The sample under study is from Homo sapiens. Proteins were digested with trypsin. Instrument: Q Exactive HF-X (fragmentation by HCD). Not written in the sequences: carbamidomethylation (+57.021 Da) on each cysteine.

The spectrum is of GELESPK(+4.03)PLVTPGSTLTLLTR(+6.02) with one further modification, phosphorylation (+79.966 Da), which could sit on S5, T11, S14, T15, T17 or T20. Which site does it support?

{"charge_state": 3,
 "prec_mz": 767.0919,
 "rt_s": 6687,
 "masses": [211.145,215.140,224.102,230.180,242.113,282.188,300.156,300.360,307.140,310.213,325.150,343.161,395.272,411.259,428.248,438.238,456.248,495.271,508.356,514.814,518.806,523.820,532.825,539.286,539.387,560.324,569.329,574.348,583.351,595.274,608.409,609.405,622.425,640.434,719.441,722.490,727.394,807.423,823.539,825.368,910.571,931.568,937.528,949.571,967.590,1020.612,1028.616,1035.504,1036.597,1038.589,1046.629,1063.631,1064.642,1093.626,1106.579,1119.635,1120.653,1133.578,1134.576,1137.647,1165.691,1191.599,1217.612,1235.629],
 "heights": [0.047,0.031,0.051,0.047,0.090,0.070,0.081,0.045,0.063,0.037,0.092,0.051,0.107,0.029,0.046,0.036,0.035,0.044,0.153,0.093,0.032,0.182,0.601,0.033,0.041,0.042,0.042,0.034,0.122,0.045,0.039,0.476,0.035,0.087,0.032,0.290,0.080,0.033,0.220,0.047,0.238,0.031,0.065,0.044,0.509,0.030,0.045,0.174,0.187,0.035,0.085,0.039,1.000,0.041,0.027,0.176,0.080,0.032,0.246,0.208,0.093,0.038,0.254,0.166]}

The ion evidence from y11^2 at 583.351, b9 at 1035.504 and b10 at 1134.576 matches a modified S5 and not a modification on T11. The modification must be on S5, not on S14, to fit y10^2 at 532.825, y9 at 967.590 and y10 at 1064.642. The fragment evidence, y10^2 at 532.825, y9 at 967.590 and y10 at 1064.642, agrees with S5 but not with T15. The site turns out to be S5: GELES(+79.97)PK(+4.03)PLVTPGSTLTLLTR(+6.02).

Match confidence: high
Peak labels:
| m/z | ion |
|---|---|
| 211.145 | internal-PL |
| 215.140 | internal-TL |
| 224.102 | internal-PGS-H2O |
| 230.180 | internal-PK(+4.03) |
| 242.113 | internal-PGS |
| 282.188 | y2 |
| 300.156 | b3 |
| 310.213 | internal-PLV |
| 343.161 | internal-TPGS |
| 395.272 | y3 |
| 411.259 | internal-PLVT |
| 456.248 | internal-PGSTL |
| 508.356 | y4 |
| 518.806 | b10-H3PO4^2 |
| 523.820 | y10-H2O^2 |
| 532.825 | y10^2 |
| 539.387 | internal-PK(+4.03)PLV |
| 569.329 | b11-H3PO4^2 |
| 574.348 | y11-H2O^2 |
| 583.351 | y11^2 |
| 595.274 | b6-H3PO4 |
| 609.405 | y5 |
| 640.434 | internal-PK(+4.03)PLVT |
| 722.490 | y6 |
| 727.394 | b7-H3PO4 |
| 823.539 | y7 |
| 825.368 | b7 |
| 910.571 | y8 |
| 937.528 | b9-H3PO4 |
| 949.571 | y9-H2O |
| 967.590 | y9 |
| 1035.504 | b9 |
| 1036.597 | b10-H3PO4 |
| 1046.629 | y10-H2O |
| 1064.642 | y10 |
| 1106.579 | a10 |
| 1134.576 | b10 |
| 1137.647 | b11-H3PO4 |
| 1165.691 | y11 |
| 1217.612 | b11-H2O |
| 1235.629 | b11 |